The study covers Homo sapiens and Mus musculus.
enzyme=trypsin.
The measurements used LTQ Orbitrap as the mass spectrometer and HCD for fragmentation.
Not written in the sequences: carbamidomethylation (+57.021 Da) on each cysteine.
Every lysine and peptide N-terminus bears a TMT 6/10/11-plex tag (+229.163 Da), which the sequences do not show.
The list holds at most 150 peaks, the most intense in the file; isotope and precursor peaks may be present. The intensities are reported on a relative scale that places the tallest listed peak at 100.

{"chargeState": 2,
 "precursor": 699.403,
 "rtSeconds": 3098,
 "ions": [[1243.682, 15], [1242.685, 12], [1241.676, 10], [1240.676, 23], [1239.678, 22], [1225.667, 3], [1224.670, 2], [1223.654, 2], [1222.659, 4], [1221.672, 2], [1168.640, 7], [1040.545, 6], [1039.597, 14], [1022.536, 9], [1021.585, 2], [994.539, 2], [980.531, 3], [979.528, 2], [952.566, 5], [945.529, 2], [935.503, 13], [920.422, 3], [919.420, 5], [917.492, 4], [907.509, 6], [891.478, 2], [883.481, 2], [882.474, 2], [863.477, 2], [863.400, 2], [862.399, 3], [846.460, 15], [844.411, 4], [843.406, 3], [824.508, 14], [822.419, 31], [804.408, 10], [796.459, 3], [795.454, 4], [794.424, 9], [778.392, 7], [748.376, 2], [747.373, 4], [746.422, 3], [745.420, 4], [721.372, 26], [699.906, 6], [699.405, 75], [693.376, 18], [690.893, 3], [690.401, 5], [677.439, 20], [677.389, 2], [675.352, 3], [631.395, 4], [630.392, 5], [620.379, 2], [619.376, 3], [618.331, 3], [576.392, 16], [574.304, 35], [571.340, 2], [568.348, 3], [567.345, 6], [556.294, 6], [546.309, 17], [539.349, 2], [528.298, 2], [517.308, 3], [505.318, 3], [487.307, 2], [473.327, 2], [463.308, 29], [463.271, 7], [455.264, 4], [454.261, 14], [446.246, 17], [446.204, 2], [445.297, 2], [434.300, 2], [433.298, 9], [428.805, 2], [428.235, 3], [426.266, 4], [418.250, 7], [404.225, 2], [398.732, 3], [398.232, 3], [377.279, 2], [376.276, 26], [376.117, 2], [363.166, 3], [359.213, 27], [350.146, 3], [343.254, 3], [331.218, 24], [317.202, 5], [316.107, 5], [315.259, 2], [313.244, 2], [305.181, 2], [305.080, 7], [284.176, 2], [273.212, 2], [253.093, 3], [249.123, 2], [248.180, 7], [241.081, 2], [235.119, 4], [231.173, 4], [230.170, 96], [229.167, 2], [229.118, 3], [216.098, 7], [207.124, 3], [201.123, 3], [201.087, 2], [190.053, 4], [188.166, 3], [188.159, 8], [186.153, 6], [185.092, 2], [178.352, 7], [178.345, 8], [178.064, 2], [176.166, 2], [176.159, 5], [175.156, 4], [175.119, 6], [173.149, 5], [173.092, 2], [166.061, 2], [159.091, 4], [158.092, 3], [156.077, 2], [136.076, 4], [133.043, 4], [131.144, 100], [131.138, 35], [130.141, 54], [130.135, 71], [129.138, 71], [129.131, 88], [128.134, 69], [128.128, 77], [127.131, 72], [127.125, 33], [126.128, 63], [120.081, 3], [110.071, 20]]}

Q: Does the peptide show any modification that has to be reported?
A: No.

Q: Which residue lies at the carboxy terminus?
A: Lysine (K).

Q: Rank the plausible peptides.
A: ESQFTLSK
Probability correct: 99%

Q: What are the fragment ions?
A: y1 (376.276), y2 (463.308), y3 (576.392), y4 (677.439), y5 (824.508), y6 (952.566), y7 (1039.597), b1 (359.213), b2 (446.246), b3 (574.304), b4 (721.372), b5 (822.419), b6 (935.503), b7 (1022.536), y2-H2O (445.297), y7-H2O (1021.585), b2-H2O (428.235), b3-H2O (556.294), b5-H2O (804.408), b6-H2O (917.492), a1 (331.218), a2 (418.250), a3 (546.309), a4 (693.376), a5 (794.424), a6 (907.509), a7 (994.539), parent-H2O++ (690.401), parent-NH3++ (690.893), parent++ (699.405), internal LS (201.123), internal SQ (216.098), internal FT (249.123), internal SQF (363.166), immonium F (120.081), cleaved tag (230.170), reporter ion (126.128), reporter ion (127.125), reporter ion (127.131), reporter ion (128.128), reporter ion (128.134), reporter ion (129.131), reporter ion (129.138), reporter ion (130.135), reporter ion (130.141), reporter ion (131.138), reporter ion (131.144), cleaved tag 13C (231.173), y1 13C (377.279), parent++ 13C (699.906)

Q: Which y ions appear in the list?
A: y1, y2, y3, y4, y5, y6 and y7.

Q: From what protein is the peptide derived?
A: General transcription factor IIH subunit 3 (GTF2H3, Q13889, Homo sapiens), residues 29 to 36 (shared; other genes: 1).

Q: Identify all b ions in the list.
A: b1, b2, b3, b4, b5, b6 and b7.

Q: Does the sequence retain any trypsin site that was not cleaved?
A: None were missed.